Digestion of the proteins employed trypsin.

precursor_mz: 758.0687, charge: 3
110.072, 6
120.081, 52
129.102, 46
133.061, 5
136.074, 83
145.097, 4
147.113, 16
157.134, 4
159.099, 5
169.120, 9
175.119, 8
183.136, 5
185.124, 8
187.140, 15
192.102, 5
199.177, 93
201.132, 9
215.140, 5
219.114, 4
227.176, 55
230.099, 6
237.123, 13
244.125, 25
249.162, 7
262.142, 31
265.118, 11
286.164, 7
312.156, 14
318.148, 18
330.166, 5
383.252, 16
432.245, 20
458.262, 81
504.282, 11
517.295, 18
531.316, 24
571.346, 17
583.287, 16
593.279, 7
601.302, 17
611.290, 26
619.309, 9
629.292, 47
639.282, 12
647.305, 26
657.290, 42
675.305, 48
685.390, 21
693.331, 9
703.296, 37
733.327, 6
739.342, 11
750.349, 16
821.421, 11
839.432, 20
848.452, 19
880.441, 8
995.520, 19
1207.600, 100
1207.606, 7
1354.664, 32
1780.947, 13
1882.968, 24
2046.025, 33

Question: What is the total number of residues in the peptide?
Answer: The peptide has 19 residues.

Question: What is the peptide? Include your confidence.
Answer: ILYTALDKFPDFYNLPVDK
Match confidence: 99%
Close rivals: -

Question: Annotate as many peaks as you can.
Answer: y1 (147.113), y2 (262.142), y4 (458.262), y5 (571.346), y6 (685.390), y7 (848.452), y8 (995.520), y10 (1207.600), y11 (1354.664), y16 (1882.968), y17 (2046.025), b2 (227.176), y1-H2O (129.102), internal YT-CO (237.123), internal YT (265.118), internal PVD (312.156), internal LDKF (504.282), internal PDFYNL (750.349), imm(F) (120.081), imm(Y) (136.074)

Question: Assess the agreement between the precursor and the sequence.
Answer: m/z calculated: 758.0682. Resulting error: +0.7 ppm.

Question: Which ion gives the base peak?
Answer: The signal at m/z 1207.600 is annotated y10: the last 10 residues (PDFYNLPVDK), charge 1+.

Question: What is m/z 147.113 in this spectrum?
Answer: mz=147.113; ion=y1; description=the last residue (K), charge 1+

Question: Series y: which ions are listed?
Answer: y1, y2, y4, y5, y6, y7, y8, y10, y11, y16 and y17.